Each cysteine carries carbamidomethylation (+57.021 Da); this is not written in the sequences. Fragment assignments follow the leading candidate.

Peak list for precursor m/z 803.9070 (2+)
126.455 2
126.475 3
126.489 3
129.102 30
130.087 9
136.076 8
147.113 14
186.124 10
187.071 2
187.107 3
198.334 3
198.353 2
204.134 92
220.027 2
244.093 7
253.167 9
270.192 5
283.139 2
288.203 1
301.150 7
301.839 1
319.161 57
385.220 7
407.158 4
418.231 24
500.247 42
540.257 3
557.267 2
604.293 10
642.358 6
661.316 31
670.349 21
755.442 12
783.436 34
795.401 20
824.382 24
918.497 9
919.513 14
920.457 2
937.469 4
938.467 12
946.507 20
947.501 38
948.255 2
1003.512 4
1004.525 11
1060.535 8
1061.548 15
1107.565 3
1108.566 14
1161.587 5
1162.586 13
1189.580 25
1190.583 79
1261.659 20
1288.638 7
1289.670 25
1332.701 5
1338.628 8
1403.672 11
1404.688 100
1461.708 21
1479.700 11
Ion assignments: 129.102: y1-H2O | 130.087: y1-NH3 | 136.076: Y immonium | 147.113: y1 | 186.124: y2-H2O | 187.071: internal GE | 187.107: y2-NH3 | 204.134: y2 | 244.093: internal GGE | 253.167: b2-NH3 | 270.192: b2 | 301.150: y3-H2O | 319.161: y3 | 385.220: b3 | 407.158: internal YGGE | 418.231: y4 | 500.247: b4 | 557.267: b5 | 604.293: y6 | 642.358: a6 | 661.316: y7 | 670.349: b6 | 755.442: a7 | 783.436: b7 | 795.401: p-NH3++ | 824.382: y8 | 918.497: a8 | 937.469: y9 | 946.507: b8 | 1003.512: b9 | 1060.535: b10 | 1107.565: y11 | 1161.587: a11 | 1189.580: b11 | 1288.638: b12 | 1403.672: b13
Interpretation: LRDDGILYGGEVDGK
Certainty: firm, 99%
Mods: none | Chemical formula: C69H111N19O25 | Theoretical neutral mass: 1605.7999 Da | Precursor mass error: -0.3 ppm | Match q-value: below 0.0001 | Protein match: Alpha-aminoadipate reductase (SMACR_01210, A0A8S8ZNX2) | Protein's organism: Sordaria macrospora | Measured neutral mass: 1605.799 Da

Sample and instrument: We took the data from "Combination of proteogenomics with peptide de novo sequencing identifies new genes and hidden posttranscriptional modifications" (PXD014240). organism=Sordaria macrospora. Sample details: strain: R19027 (wild type); genotype: wild type; genome: PRJNA391581; material: mycelium; time: 7 days; medium: BMM liquid medium; method: trypsin digestion, pH 8. Proteins were cut into peptides with trypsin.